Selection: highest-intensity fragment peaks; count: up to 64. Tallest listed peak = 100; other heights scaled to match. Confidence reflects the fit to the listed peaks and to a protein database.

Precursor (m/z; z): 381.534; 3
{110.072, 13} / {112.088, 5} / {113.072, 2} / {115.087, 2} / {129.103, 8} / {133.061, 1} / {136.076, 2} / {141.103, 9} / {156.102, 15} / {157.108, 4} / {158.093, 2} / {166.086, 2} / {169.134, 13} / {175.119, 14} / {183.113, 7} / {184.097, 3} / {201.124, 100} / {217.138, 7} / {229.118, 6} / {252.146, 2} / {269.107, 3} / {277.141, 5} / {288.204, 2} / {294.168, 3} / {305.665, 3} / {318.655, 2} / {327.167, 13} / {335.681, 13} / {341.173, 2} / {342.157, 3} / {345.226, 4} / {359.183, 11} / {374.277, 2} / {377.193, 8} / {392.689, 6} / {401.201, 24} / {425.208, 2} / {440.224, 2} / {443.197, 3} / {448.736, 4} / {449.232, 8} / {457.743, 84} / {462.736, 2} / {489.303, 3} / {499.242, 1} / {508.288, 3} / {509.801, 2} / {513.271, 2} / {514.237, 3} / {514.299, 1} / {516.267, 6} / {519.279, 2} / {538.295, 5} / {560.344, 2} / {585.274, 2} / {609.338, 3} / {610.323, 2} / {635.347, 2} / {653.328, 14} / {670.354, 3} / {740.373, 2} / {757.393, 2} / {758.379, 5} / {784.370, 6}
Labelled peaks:
175.119  y1
377.193  y2
670.354  y4
335.681  y4^2
401.201  y5^2
457.743  y6^2
229.118  b2
157.108  y1-18
158.093  y1-17
359.183  y2-18
516.267  y3-17
653.328  y4-17
327.167  y4-17^2
784.370  y5-17
392.689  y5-17^2
449.232  y6-17^2
201.124  a2
269.107  internal-MH
294.168  internal-HR
425.208  internal-MHR
538.295  internal-LMHR
110.072  imm(H)
112.088  imm(R-17)
Best match: DILMHRW(ox)R
Confidence: 80%

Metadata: Sample source (organism): Homo sapiens. Proteolytic enzyme: trypsin. The technique used to fragment the peptides was HCD.